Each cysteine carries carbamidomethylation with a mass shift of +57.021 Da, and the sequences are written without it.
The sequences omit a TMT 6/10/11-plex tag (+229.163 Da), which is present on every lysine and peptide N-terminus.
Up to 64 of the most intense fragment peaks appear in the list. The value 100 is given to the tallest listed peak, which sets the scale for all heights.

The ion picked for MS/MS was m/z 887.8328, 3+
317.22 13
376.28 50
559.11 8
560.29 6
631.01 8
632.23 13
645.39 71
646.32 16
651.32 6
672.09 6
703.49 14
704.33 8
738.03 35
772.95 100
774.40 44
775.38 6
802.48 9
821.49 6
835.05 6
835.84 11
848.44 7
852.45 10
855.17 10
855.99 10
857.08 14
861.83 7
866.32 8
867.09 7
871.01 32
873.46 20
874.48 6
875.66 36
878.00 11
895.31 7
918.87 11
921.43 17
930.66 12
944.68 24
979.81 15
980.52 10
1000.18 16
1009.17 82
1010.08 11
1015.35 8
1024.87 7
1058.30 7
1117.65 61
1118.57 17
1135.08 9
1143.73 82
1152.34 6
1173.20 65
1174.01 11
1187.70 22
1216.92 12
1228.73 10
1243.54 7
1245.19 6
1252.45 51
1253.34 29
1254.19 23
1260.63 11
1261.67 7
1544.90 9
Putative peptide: SPFAAAVGQEKPVFEPGDK (confidence 99%)
Modified residues: only the fixed ones; Theoretical neutral mass: 2660.4782 Da; Taxon: Homo sapiens; Stretches of unproven order: P2-A4, A6-V7, F14-E15, P16-D18
Matched peaks:
317.22 13 [b1]
376.28 50 [y1]
559.11 8 [unknown]
560.29 6 [unknown]
631.01 8 [unknown]
632.23 13 [b4]
645.39 71 [y4]
646.32 16 [y4 isotope]
651.32 6 [unknown]
672.09 6 [unknown]
703.49 14 [b5]
704.33 8 [b5 isotope]
738.03 35 [y9++]
772.95 100 [b11++]
774.40 44 [y5 or b6]
775.38 6 [unknown]
802.48 9 [y10++]
821.49 6 [b12++]
835.05 6 [unknown]
835.84 11 [unknown]
848.44 7 [unknown]
852.45 10 [unknown]
855.17 10 [unknown]
855.99 10 [unknown]
857.08 14 [unknown]
861.83 7 [unknown]
866.32 8 [y11++]
867.09 7 [unknown]
871.01 32 [b13++]
873.46 20 [b7]
874.48 6 [b7 isotope]
875.66 36 [unknown]
878.00 11 [unknown]
895.31 7 [y12++]
918.87 11 [unknown]
921.43 17 [y6]
930.66 12 [b8]
944.68 24 [y13++ or b14++]
979.81 15 [unknown]
980.52 10 [y14++]
1000.18 16 [b15-H2O++]
1009.17 82 [b15++]
1010.08 11 [unknown]
1015.35 8 [unknown]
1024.87 7 [unknown]
1058.30 7 [unknown]
1117.65 61 [y8]
1118.57 17 [y8 isotope]
1135.08 9 [b18-NH3++ or b18-H2O++]
1143.73 82 [b18++]
1152.34 6 [unknown]
1173.20 65 [y18++]
1174.01 11 [unknown]
1187.70 22 [b10]
1216.92 12 [unknown]
1228.73 10 [unknown]
1243.54 7 [unknown]
1245.19 6 [unknown]
1252.45 51 [unknown]
1253.34 29 [unknown]
1254.19 23 [unknown]
1260.63 11 [unknown]
1261.67 7 [unknown]
1544.90 9 [b11]

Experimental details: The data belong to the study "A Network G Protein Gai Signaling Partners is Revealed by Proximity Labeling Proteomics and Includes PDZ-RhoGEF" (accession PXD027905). Sample source (organism): Homo sapiens. The digestion used trypsin. Note that the data were acquired on Orbitrap Fusion with CID fragmentation. Fragments were measured at unit resolution, so match them within 0.5 m/z.